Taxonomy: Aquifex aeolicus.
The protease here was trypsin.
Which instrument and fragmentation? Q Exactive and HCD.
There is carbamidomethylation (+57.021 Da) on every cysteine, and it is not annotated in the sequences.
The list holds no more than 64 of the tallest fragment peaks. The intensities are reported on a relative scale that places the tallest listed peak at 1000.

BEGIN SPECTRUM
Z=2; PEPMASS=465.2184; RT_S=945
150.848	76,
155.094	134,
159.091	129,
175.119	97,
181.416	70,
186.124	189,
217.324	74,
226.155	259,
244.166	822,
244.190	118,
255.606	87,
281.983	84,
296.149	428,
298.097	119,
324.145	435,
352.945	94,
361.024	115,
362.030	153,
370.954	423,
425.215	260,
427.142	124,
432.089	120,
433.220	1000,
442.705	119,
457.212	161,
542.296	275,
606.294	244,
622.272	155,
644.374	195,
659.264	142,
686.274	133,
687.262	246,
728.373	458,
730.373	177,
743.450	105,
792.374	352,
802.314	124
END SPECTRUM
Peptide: HWM[+15.9949]TNPK
Chance of being right: 0.95
Calculated mass: 928.4225 Da; Mass error: -0.3 ppm; Explained intensity: 57%; Cleavages seen: 3 of 6; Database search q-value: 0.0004; From protein: Outer membrane protein c (oprC, O66812); Location: 280-286; Protein's organism: Aquifex aeolicus; Residues whose order the peaks leave open: M3-N5, P6-K7
Matched peaks: 159.091 immonium W; 226.155 y2-H2O; 244.166 y2; 296.149 a2; 324.145 b2; 433.220 parent-CH4SO^2; 542.296 y5-CH4SO; 606.294 y5; 622.272 b5-CH4SO; 686.274 b5; 728.373 y6-CH4SO; 792.374 y6